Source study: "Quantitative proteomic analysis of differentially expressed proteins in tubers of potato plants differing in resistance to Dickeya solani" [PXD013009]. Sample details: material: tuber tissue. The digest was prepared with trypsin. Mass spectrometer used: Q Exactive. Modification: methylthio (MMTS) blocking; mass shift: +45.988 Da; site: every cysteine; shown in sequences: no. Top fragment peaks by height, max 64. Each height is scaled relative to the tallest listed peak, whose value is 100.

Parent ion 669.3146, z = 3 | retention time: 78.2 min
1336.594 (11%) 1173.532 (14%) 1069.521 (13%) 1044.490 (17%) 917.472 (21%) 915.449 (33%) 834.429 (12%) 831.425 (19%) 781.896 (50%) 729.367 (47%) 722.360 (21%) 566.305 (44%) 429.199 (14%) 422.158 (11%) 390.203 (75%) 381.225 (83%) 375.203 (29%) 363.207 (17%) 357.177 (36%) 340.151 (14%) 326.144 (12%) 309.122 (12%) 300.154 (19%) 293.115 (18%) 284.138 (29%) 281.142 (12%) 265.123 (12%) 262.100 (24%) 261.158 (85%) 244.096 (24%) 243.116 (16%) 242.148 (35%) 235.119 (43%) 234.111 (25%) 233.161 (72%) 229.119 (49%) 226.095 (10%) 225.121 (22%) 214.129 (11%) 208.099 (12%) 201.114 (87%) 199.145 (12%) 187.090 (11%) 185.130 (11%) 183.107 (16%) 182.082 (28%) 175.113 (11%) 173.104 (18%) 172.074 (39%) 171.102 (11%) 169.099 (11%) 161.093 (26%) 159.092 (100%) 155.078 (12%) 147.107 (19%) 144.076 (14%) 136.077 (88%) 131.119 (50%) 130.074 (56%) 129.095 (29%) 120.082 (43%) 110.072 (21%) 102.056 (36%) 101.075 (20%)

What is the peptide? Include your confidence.
LQDIAEYEEWYGQPHK, probability 0.99

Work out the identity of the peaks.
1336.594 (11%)[y10] 1173.532 (14%)[y9] 1069.521 (13%)[?] 1044.490 (17%)[y8] 917.472 (21%)[?] 915.449 (33%)[y7] 834.429 (12%)[?] 831.425 (19%)[?] 781.896 (50%)[?] 729.367 (47%)[y6] 722.360 (21%)[?] 566.305 (44%)[y5] 429.199 (14%)[int. DIAE] 422.158 (11%)[int. EYE] 390.203 (75%)[?] 381.225 (83%)[y3] 375.203 (29%)[?] 363.207 (17%)[?] 357.177 (36%)[b3] 340.151 (14%)[b3-17] 326.144 (12%)[?] 309.122 (12%)[?] 300.154 (19%)[int. DIA] 293.115 (18%)[?] 284.138 (29%)[?] 281.142 (12%)[?] 265.123 (12%)[?] 262.100 (24%)[?] 261.158 (85%)[?] 244.096 (24%)[?] 243.116 (16%)[?] 242.148 (35%)[b2] 235.119 (43%)[?] 234.111 (25%)[?] 233.161 (72%)[?] 229.119 (49%)[?] 226.095 (10%)[?] 225.121 (22%)[b2-17] 214.129 (11%)[?] 208.099 (12%)[?] 201.114 (87%)[?] 199.145 (12%)[?] 187.090 (11%)[?] 185.130 (11%)[?] 183.107 (16%)[?] 182.082 (28%)[?] 175.113 (11%)[?] 173.104 (18%)[?] 172.074 (39%)[?] 171.102 (11%)[?] 169.099 (11%)[?] 161.093 (26%)[?] 159.092 (100%)[W immonium] 155.078 (12%)[?] 147.107 (19%)[?] 144.076 (14%)[?] 136.077 (88%)[Y immonium] 131.119 (50%)[?] 130.074 (56%)[?] 129.095 (29%)[?] 120.082 (43%)[?] 110.072 (21%)[H immonium] 102.056 (36%)[E immonium] 101.075 (20%)[?]

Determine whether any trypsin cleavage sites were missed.
Zero missed sites.

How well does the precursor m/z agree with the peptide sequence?
Calculation gives m/z 669.3145, hence an error of +0.1 ppm.

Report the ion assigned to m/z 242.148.
The signal at m/z 242.148 corresponds to b2, namely the first 2 residues (LQ), charge 1+.

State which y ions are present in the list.
y3, y5, y6, y7, y8, y9 and y10.